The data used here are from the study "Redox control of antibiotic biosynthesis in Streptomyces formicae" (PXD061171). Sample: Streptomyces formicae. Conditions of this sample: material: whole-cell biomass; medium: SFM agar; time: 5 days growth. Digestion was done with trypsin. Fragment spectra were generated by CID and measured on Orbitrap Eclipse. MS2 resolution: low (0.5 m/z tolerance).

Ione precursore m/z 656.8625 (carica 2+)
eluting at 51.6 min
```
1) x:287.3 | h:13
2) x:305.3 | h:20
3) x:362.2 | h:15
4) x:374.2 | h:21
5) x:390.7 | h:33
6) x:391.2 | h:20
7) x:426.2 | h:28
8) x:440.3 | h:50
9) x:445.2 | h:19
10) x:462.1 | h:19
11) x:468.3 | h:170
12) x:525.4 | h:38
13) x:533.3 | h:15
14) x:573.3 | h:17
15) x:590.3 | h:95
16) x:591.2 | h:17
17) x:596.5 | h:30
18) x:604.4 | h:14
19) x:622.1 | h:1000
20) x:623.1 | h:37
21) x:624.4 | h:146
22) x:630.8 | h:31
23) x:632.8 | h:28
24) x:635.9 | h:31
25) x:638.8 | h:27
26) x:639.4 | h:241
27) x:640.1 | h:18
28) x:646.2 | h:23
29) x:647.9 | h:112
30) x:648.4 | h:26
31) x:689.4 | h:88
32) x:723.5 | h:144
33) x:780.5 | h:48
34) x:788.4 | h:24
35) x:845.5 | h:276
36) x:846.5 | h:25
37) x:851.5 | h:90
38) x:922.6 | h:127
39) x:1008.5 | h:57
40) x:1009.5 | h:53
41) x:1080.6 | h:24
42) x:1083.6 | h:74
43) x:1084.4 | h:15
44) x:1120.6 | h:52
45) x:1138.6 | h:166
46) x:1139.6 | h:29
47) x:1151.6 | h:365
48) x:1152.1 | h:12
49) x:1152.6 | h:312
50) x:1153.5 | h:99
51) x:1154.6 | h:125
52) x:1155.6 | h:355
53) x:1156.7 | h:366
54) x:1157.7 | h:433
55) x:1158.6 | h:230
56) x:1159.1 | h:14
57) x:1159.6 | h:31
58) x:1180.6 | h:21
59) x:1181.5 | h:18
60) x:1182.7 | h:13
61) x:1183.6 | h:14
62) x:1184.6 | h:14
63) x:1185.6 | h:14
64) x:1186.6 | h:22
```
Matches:
* (tmtpro)-YGVVGAASER - 0.99
Modifications: a TMTpro tag on the N-terminus | Formula: C51[13C]7H94N14[15N]2O18 | Precursor error: -0.2 ppm | Share of listed intensity explained: 29% | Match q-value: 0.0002 | Source protein: Phosphatase (KY5_4167, A0A291QCK8) | Organism: Streptomyces formicae | Observed mass: 1311.710 Da
What each peak is: y3-NH3 = 374.2, y3 = 391.2, a1 = 440.3, b1 = 468.3, b2 = 525.4, y6 = 590.3, y6 isotope = 591.2, a3 = 596.5, b3 = 624.4, p-H2O^2+ = 647.9, y7 = 689.4, b4 = 723.5, b5 = 780.5, y8 = 788.4, y9 = 845.5, y9 isotope = 846.5, b6 = 851.5, b7 = 922.6, b9-H2O = 1120.6, b9 = 1138.6, b9 isotope = 1139.6